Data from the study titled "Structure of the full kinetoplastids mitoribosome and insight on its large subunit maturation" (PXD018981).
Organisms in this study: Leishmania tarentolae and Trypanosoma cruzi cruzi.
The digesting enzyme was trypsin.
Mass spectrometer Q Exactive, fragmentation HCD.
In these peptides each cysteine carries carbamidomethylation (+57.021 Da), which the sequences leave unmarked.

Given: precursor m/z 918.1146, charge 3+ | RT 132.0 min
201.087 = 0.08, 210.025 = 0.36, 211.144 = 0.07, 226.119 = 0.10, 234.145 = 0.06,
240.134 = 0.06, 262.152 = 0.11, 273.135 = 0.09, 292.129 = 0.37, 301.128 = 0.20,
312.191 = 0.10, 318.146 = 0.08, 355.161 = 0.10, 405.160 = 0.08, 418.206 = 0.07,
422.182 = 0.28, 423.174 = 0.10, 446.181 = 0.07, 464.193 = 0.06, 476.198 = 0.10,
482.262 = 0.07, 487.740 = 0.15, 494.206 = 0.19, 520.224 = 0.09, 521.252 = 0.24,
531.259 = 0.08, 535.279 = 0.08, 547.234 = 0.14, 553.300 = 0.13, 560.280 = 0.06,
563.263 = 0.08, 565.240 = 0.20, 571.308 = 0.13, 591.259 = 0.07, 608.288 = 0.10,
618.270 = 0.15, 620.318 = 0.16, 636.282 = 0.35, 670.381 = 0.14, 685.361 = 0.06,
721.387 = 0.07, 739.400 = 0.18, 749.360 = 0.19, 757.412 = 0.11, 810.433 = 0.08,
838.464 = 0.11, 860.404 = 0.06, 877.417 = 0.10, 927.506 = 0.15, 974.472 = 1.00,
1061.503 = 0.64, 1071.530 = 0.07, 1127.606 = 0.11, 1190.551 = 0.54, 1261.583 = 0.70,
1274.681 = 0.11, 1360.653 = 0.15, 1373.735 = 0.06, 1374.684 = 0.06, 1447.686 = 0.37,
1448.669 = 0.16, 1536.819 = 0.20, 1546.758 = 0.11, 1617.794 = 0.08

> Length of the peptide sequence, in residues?
27 amino acid residues.

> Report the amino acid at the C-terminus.
It is arginine (R).

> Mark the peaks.
y2: 262.152
y3: 422.182
y4: 521.252
y5: 620.318
y6: 749.360
y7: 877.417
y8: 974.472
y8^2: 487.740
y9: 1061.503
y9^2: 531.259
y10: 1190.551
y11: 1261.583
y12: 1360.653
y13: 1447.686
y14: 1546.758
y15: 1617.794
b3: 292.129
b4: 423.174
b5: 494.206
b6: 565.240
b7: 636.282
y7-NH3: 860.404
b4-H2O: 405.160
b5-H2O: 476.198
b6-H2O: 547.234
b7-H2O: 618.270
b15-H2O: 1374.684
a7: 608.288
internal-AE: 201.087
internal-PI: 211.144
internal-PQ: 226.119
internal-AAP: 240.134
internal-PIT: 312.191
internal-PQE: 355.161
internal-PQEVV: 553.300
internal-PITSTA: 571.308

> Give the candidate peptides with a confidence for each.
SGFMAAAPITSTAVSVAESPQEVVCSR, high
Likely interfering peptide: HYYVFSILEPNIEGR [z=2] - b2 301.128, b3 464.193, b4 563.263, y6 685.361, y10 1127.606, y11 1274.681, y12 1373.735